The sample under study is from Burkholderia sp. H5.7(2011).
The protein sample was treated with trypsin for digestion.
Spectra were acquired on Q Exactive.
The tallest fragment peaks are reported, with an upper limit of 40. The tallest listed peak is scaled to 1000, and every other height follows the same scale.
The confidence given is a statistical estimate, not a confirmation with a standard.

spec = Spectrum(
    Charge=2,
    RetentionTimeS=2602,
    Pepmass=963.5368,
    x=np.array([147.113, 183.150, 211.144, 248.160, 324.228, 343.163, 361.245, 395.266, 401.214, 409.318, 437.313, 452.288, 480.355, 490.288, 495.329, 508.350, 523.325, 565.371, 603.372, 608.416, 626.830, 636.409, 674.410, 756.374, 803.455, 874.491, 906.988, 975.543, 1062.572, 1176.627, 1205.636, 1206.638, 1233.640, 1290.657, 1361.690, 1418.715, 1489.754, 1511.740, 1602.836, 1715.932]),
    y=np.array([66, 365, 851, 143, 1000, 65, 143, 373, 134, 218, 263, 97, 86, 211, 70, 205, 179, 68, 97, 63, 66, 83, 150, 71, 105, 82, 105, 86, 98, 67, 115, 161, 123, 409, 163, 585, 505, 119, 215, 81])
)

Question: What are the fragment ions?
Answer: y1 147.113, y2 248.160, y3 361.245, y4 490.288, y5 603.372, y6 674.410, y7 803.455, y8 874.491, y9 975.543, y10 1062.572, y12 1233.640, y13 1290.657, y14 1361.690, y15 1418.715, y16 1489.754, y17 1602.836, y18 1715.932, y19^2+ 906.988, b2 211.144, b3 324.228, b4 437.313, b5 508.350, b6 565.371, b7 636.409, a2 183.150, a4 409.318, a5 480.355, a7 608.416, internal PIIA 395.266, internal PIIAG 452.288, internal PIIAGA 523.325

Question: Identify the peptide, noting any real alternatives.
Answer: IPIIAGAGGNSTAEAIELTK (99%)

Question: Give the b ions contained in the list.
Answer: b2, b3, b4, b5, b6 and b7.